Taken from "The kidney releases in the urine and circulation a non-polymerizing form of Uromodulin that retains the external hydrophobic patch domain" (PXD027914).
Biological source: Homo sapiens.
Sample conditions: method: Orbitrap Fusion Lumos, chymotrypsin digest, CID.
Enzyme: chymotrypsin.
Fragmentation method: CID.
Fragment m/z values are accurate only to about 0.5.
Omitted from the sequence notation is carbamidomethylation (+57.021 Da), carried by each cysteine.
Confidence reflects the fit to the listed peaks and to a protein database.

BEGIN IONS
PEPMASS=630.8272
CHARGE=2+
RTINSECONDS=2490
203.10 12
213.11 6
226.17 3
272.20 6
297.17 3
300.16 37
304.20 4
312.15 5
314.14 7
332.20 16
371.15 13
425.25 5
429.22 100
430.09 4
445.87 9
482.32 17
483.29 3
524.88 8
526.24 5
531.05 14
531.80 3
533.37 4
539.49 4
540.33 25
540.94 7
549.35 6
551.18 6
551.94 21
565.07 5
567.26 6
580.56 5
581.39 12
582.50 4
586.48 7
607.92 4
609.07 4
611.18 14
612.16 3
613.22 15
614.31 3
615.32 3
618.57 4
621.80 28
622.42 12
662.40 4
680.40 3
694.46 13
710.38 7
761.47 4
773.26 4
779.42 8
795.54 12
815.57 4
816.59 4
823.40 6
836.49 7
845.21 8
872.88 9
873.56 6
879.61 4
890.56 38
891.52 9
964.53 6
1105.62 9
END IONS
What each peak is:
213.11	b2
297.17	y2
425.25	y3
524.88	y9 2+
533.37	b5-H2O
540.33	y4
551.18	b5
611.18	y5
612.16	y5 13C
621.80	precursor-H2O 2+
710.38	y6
823.40	y7
836.49	b8
964.53	b9
Top hit: (-17.03)-QTPKIVADKDY
ID confidence: 0.99
Other contenders: none
Mods: cyclisation to pyroglutamate on the N-terminus | Chemical formula: C57H89N13O19 | Monoisotopic mass: 1259.6398 Da | Mass error: +0.1 ppm | Protein match: L-lactate dehydrogenase B chain (LDHB, P07195)